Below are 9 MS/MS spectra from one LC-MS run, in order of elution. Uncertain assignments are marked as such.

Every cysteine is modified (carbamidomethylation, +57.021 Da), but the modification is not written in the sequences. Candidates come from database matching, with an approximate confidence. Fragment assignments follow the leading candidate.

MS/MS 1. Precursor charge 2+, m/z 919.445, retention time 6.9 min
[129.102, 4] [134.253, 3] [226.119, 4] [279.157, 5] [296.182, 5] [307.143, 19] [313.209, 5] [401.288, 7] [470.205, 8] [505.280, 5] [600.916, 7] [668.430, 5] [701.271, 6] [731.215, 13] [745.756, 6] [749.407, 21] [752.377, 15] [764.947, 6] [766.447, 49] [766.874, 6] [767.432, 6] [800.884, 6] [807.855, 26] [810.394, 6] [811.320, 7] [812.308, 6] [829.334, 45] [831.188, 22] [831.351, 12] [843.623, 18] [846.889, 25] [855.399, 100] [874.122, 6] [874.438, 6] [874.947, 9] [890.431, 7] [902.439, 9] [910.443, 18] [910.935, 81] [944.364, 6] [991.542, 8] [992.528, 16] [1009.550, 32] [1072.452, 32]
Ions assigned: 307.143 y2, 470.205 y3, 701.271 y5, 829.334 y6, 944.364 y7, 1072.452 y8, 313.209 b2, 1009.550 b8, 505.280 b8^2, 129.102 y1-H2O, 812.308 y6-NH3, 296.182 b2-NH3, 749.407 b6-NH3, 991.542 b8-H2O, 992.528 b8-NH3, 910.443 p-H2O^2, 910.935 p-NH3^2, 226.119 internal PQ
Candidate: RRPQLDKDQCAYCK (near certain)
Calculated mass: 1836.8723 Da
Intensity explained: 45%

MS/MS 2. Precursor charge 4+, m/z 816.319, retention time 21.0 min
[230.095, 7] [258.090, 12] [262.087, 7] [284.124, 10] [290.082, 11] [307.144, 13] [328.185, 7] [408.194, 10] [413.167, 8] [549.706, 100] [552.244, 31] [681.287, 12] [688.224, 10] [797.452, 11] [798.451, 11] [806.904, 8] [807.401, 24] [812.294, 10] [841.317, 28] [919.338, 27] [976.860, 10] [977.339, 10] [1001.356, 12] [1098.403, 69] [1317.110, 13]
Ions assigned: 307.144 y2, 408.194 y3, 552.244 y5, 681.287 y6, 841.317 y7, 1001.356 y8, 1098.403 y9, 549.706 y9^2, 328.185 b3, 230.095 internal PC-CO, 258.090 internal PC, 262.087 internal TC, 284.124 internal PGE, 290.082 internal EC, 413.167 internal PGEE, 688.224 internal PGEECD
Candidate: LVDPGEECDCGTAKECEVDPCCEGSTCK (very likely)
Calculated mass: 3261.2335 Da
Intensity explained: 74%

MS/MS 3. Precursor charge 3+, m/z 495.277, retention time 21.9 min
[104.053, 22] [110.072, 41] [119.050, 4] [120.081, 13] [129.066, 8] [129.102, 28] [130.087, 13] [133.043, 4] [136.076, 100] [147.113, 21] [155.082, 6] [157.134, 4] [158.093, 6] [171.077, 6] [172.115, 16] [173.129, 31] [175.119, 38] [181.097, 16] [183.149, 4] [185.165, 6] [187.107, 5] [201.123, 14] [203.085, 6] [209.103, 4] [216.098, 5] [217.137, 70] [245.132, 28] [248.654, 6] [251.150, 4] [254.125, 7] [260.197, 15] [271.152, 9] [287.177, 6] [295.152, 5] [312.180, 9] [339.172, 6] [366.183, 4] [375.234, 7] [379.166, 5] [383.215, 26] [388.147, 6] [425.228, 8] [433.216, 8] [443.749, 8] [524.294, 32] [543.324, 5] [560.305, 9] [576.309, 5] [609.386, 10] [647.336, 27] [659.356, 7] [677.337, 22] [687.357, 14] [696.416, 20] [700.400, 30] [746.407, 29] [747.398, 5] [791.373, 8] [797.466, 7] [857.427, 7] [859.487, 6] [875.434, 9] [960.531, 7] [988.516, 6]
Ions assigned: 175.119 y1, 312.180 y2, 383.215 y3, 248.654 y4^2, 609.386 y5, 696.416 y6, 797.466 y7, 960.531 y8, 271.152 b2, 425.228 b4, 524.294 b5, 687.357 b6, 875.434 b8, 988.516 b9, 158.093 y1-NH3, 295.152 y2-NH3, 366.183 y3-NH3, 254.125 b2-NH3, 857.427 b8-H2O, 155.082 internal PG, 173.129 internal SL-CO, 201.123 internal SL, 209.103 internal AH, 110.072 immonium H, 136.076 immonium Y
Candidate: NRPGVYTSLLAHR (near certain)
Calculated mass: 1482.8055 Da
Intensity explained: 46%

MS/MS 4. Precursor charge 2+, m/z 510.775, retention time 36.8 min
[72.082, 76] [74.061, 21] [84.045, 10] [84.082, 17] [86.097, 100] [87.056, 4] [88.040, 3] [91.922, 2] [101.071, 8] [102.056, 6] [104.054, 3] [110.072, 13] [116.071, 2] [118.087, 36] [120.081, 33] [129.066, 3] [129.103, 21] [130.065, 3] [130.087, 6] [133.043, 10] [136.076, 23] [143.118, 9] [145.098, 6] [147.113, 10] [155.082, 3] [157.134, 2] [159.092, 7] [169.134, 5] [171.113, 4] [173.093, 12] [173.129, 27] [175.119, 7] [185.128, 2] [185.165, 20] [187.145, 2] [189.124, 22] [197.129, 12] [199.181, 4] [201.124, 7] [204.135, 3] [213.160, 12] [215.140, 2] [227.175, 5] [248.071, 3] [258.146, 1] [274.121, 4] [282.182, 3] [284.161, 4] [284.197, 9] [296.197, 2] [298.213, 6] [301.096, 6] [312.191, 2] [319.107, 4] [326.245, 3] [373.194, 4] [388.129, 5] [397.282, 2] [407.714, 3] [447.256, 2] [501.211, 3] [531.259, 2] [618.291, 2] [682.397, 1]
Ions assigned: 118.087 y1, 189.124 y2, 213.160 b2, 373.194 b3, 531.259 b5, 618.291 b6, 171.113 y2-H2O, 185.165 a2, 145.098 internal TA-CO, 155.082 internal TA-H2O, 173.093 internal TA, 173.129 internal SL-CO, 187.145 internal LT-CO, 197.129 internal LT-H2O, 201.124 internal SL, 215.140 internal LT, 248.071 internal CS, 274.121 internal LC, 301.096 internal CSA-H2O, 319.107 internal CSA, 72.082 immonium V, 74.061 immonium T, 86.097 immonium L/I, 133.043 immonium C(cam)
Candidate: VLCSASLTAV (near certain)
Calculated mass: 1019.5321 Da
Intensity explained: 61%

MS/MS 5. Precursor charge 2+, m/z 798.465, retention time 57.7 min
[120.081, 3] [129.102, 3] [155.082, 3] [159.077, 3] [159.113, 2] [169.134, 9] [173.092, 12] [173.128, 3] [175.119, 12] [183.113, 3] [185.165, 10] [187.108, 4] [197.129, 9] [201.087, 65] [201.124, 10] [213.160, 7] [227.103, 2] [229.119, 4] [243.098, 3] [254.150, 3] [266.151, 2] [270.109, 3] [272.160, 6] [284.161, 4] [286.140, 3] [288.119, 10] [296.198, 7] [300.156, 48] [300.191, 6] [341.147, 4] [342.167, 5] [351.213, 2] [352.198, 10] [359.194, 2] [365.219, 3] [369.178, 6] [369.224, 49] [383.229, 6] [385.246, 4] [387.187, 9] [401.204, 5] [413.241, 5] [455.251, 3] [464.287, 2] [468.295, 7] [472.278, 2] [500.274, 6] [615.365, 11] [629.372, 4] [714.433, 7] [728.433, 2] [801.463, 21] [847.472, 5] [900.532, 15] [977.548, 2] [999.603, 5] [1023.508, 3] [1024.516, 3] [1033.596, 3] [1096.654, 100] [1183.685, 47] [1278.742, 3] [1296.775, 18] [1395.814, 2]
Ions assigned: 175.119 y1, 1183.685 y10, 1296.775 y11, 300.156 b3, 413.241 b4, 159.077 a2, 272.160 a3, 385.246 a4
Candidate: EGLLGLQNLLKNQR (toss-up)

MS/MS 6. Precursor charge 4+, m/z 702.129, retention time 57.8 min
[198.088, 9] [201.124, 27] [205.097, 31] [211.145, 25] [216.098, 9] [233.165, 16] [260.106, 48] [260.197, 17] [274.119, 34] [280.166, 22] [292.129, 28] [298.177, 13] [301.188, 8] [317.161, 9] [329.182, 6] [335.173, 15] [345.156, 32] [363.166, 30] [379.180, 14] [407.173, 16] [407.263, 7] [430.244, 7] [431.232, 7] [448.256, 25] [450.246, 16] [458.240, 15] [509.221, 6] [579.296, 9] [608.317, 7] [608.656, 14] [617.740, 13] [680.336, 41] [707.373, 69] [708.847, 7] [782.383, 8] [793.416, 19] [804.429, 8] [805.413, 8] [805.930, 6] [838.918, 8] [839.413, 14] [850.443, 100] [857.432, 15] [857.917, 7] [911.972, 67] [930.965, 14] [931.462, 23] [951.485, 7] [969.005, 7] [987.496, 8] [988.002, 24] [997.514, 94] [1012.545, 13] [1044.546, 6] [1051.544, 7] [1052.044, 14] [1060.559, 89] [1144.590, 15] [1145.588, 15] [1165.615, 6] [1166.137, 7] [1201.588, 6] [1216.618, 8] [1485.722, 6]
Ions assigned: 260.197 y2, 407.263 y3, 805.930 y13^2, 911.972 y15^2, 608.317 y15^3, 1060.559 y18^2, 707.373 y18^3, 1165.615 y20^2, 205.097 b2, 292.129 b3, 363.166 b4, 1051.544 y18-H2O^2, 1052.044 y18-NH3^2, 274.119 b3-H2O, 345.156 b4-H2O, 458.240 b5-H2O, 335.173 a4, 198.088 internal GSA-H2O, 216.098 internal GSA, 280.166 internal IPS-H2O, 298.177 internal IPS, 329.182 internal QVT, 608.656 y15^3 13C
Candidate: FGSAIPIPSLPDKQVTGRFEEEFIK (very likely)
Calculated mass: 2804.4749 Da
Intensity explained: 43%
Another precursor seems to contribute: GMAFFGLTEFQR, charge 2, m/z 702.35; its peaks: 260.106 b3, 407.173 b4, 450.246 y3, 680.336 y5, 793.416 y6, 850.443 y7, 997.514 y8

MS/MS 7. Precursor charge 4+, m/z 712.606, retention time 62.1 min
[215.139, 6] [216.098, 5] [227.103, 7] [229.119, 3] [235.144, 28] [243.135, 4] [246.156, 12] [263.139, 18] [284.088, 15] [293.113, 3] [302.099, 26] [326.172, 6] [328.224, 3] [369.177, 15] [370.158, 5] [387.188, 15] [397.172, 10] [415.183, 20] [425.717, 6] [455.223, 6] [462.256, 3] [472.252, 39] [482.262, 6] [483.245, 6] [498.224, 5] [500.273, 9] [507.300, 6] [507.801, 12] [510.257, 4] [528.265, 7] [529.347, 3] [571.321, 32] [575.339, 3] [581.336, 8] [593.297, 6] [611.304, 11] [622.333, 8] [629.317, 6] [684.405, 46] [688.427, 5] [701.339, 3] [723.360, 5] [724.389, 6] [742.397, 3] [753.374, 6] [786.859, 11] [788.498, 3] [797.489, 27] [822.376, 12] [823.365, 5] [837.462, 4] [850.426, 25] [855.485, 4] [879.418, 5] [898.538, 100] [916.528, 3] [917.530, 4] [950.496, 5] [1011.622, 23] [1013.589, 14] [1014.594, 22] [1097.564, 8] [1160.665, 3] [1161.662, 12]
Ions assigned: 622.333 y5, 753.374 y6, 850.426 y7, 425.717 y7^2, 482.262 y8^2, 786.859 b13^2, 822.376 b14^2, 216.098 a2
Candidate: DQHDTFFLRDPAEALQLPMGYVQR (very likely)
Calculated mass: 2846.3810 Da
Intensity explained: 10%

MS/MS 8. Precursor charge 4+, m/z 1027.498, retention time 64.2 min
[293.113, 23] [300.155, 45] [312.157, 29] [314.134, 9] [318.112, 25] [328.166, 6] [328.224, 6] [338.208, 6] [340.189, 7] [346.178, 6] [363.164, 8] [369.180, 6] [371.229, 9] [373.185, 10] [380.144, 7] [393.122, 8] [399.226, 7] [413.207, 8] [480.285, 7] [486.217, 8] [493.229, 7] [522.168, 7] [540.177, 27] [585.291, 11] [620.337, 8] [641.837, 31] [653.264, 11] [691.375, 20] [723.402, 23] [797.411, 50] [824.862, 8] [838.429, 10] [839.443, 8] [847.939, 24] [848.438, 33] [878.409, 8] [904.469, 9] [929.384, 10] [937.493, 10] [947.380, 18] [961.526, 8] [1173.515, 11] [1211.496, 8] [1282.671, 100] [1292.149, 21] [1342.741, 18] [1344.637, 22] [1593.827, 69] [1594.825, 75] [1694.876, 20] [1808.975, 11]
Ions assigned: 480.285 y4, 723.402 y6, 838.429 y7, 937.493 y8, 1282.671 y11, 641.837 y11^2, 691.375 y12^2, 1593.827 y14, 797.411 y14^2, 1694.876 y15, 847.939 y15^2, 904.469 y16^2, 300.155 b3, 399.226 b4, 585.291 b6, 947.380 b9, 929.384 b9-H2O, 371.229 a4, 293.113 internal YE, 312.157 internal PDV, 314.134 internal TPD, 328.166 internal PFT-H2O, 328.224 internal ILT, 346.178 internal PFT, 373.185 internal PQF, 380.144 internal SYE, 413.207 internal TPDV, 493.229 internal SYEI, 540.177 internal CSYE, 848.438 y15^2 13C, 1594.825 y14 13C
Candidate: VEAVDADCSPQFSQICSYEILTPDVPFTVDKDGYIK (very likely)
Calculated mass: 4105.9177 Da
Intensity explained: 77%

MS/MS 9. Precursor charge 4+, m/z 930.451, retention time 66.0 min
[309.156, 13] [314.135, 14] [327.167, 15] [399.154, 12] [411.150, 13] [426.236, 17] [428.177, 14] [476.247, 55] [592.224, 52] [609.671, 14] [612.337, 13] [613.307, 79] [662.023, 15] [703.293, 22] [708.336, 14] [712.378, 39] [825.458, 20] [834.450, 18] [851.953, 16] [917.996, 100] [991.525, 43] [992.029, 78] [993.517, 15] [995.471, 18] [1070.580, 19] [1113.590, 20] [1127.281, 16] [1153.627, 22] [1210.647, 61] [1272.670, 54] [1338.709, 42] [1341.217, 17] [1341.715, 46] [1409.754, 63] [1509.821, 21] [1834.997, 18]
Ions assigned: 476.247 y4, 613.307 y5, 712.378 y6, 825.458 y7, 1153.627 y10, 1210.647 y11, 1338.709 y12, 1409.754 y13, 1834.997 y18, 917.996 y18^2, 612.337 y18^3, 991.525 y19^2, 428.177 b4, 411.150 b4-NH3, 314.135 internal PTD, 327.167 internal PASA, 426.236 internal PASAV, 592.224 internal PTDYD, 703.293 internal PEPTDY, 992.029 y19^2 13C
Candidate: SNPEPTDYDWSTTSGVFPASAVAQGSQLLVHSVDR (very likely)
Calculated mass: 3717.7547 Da
Intensity explained: 70%

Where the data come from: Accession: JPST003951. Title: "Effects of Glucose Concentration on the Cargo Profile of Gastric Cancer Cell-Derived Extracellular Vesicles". The sample was taken from Mus musculus. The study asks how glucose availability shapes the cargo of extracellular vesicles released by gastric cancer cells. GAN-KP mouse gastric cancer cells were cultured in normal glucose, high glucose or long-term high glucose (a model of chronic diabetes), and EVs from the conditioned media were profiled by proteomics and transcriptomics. The sample: strain: GAN-KP gastric cancer cells; material: extracellular vesicles from conditioned medium. Digestion was done with trypsin. The spectra were recorded on Q Exactive.